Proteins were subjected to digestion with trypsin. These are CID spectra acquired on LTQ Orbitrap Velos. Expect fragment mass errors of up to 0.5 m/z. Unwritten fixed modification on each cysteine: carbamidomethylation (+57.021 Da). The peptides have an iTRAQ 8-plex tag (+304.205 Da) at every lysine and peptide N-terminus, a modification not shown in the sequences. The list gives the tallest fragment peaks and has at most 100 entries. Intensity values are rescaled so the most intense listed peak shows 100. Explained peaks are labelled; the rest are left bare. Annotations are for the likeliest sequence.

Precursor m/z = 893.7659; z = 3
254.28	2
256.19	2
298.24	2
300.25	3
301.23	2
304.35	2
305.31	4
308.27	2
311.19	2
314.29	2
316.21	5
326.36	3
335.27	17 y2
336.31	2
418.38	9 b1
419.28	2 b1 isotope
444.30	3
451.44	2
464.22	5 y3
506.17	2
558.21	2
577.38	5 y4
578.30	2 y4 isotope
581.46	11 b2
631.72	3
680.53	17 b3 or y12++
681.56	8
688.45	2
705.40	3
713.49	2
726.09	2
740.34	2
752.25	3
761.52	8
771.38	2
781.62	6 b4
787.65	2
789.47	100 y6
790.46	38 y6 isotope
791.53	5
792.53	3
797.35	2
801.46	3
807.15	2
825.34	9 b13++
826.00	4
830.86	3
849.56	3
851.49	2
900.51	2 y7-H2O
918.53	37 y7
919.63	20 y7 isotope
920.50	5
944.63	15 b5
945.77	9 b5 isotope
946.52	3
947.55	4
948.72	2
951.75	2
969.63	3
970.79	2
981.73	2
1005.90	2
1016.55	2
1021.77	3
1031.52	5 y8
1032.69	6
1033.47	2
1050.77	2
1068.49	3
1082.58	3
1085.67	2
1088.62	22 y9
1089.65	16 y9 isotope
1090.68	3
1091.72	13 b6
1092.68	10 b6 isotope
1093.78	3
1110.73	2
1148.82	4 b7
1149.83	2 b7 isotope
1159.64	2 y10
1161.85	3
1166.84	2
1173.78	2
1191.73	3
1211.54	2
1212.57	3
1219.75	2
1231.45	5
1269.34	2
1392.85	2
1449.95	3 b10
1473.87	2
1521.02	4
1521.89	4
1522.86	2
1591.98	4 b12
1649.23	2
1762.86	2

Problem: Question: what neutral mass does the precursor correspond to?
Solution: It is 2678.276 Da, since (m/z − 1.00728) × 3 gives that value.

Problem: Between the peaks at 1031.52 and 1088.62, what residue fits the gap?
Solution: Peak-to-peak difference 57.10; matches glycine (G), residue mass 57.02.

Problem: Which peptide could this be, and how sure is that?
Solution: LYVTYFGGDEAAGLEPDLECR
Chance of being right: 0.99
Not ruled out: none close

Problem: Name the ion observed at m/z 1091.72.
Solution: m/z 1091.72 is b6: the first 6 residues (LYVTYF), charge 1+.

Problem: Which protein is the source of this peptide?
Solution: Alanine--tRNA ligase, cytoplasmic (Aars1, P50475, Rattus norvegicus), residues 133 to 153.

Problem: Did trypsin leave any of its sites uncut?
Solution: None.

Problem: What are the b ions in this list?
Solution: b1, b2, b4, b5, b6, b7, b10, b12 and b13.